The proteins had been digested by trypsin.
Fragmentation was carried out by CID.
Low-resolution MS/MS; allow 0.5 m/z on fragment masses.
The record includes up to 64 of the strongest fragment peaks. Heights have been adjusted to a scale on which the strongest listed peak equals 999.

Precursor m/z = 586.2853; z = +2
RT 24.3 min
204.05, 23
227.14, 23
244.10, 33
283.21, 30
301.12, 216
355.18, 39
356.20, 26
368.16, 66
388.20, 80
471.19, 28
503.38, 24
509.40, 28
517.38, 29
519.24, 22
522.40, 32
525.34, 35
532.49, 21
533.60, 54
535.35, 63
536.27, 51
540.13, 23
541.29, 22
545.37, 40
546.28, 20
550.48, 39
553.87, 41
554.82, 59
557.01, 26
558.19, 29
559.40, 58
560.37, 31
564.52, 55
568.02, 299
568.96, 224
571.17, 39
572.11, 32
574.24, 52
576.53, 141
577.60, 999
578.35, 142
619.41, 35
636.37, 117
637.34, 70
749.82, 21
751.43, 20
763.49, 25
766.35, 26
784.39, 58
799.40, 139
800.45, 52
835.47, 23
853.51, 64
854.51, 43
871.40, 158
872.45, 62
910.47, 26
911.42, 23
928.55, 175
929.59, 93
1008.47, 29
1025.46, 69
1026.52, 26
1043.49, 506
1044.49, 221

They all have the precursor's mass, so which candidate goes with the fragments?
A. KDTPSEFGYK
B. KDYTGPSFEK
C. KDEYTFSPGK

C

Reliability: very strong, 99%
Labelled peaks:
- y(2)+, 204.05
- b(2)-NH3+, 227.14
- b(2)+, 244.10
- y(3)-H2O+, 283.21
- y(3)+, 301.12
- b(3)-H2O+, 355.18
- y(4)+, 388.20
- y(5)-H2O+, 517.38
- b(4)-NH3+, 519.24
- y(5)+, 535.35
- b(4)+, 536.27
- precursor-H2O++, 577.60
- y(6)+, 636.37
- b(5)+, 637.34
- b(6)-H2O+, 766.35
- b(6)+, 784.39
- y(7)+, 799.40
- y(7)+ iso1, 800.45
- b(7)+, 871.40
- b(7)+ iso1, 872.45
- y(8)-H2O+, 910.47
- y(8)+, 928.55
- y(8)+ iso1, 929.59
- b(9)-NH3+, 1008.47
- y(9)+, 1043.49
- y(9)+ iso1, 1044.49